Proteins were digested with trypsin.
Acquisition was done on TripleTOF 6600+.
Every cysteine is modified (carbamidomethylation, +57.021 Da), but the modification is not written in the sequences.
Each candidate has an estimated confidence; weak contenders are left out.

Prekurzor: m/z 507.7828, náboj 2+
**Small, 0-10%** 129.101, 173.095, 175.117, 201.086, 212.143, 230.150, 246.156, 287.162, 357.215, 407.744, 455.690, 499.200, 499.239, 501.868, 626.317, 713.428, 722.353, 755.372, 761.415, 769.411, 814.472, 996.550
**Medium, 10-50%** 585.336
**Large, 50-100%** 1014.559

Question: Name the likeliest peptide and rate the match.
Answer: AETKPLEAR - firm, 99%

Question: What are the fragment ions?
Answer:
m/z 173.095: a2+
m/z 175.117: y1+
m/z 201.086: b2+
m/z 246.156: y2+
m/z 357.215: y6++
m/z 407.744: y7++
m/z 585.336: y5+
m/z 713.428: y6+
m/z 769.411: b7+
m/z 814.472: y7+
m/z 1014.559: precursor+

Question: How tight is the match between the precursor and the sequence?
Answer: Since the calculated m/z is 507.7826, the error works out to +0.5 ppm.

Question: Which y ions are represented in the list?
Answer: y1, y2, y5, y6 and y7.